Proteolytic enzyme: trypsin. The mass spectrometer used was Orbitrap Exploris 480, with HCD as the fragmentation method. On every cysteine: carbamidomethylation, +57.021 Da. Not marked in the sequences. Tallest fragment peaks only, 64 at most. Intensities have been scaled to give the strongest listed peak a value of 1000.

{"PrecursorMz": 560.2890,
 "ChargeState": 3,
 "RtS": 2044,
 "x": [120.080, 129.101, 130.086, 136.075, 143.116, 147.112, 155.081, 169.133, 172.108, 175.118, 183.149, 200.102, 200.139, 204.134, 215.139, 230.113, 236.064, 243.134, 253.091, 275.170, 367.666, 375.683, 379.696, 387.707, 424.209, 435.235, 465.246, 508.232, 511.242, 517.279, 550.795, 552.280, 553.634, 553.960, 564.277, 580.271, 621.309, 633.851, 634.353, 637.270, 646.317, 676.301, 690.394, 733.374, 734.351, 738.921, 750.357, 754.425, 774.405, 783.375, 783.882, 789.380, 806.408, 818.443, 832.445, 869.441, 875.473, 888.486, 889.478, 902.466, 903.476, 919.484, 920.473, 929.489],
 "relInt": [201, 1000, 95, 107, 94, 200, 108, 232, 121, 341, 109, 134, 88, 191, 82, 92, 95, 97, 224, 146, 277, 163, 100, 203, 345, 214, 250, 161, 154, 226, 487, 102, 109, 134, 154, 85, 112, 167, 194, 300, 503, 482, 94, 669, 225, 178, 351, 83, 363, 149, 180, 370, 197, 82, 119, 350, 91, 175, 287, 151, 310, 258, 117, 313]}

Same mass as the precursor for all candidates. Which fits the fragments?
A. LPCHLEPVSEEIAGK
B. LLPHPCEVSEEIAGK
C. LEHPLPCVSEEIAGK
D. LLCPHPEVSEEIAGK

Answer: A

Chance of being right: 99%
Fragment assignments: y1 = 147.112, y2 = 204.134, y3 = 275.170, y7 = 733.374, y8 = 832.445, y9 = 929.489, y9^2 = 465.246, y14^2 = 783.375, b4 = 508.232, b5 = 621.309, b6 = 750.357, b6^2 = 375.683, b7^2 = 424.209, y1-H2O = 129.101, y1-NH3 = 130.086, a2 = 183.149, PCHLE internal = 637.270, y14^2+i = 783.882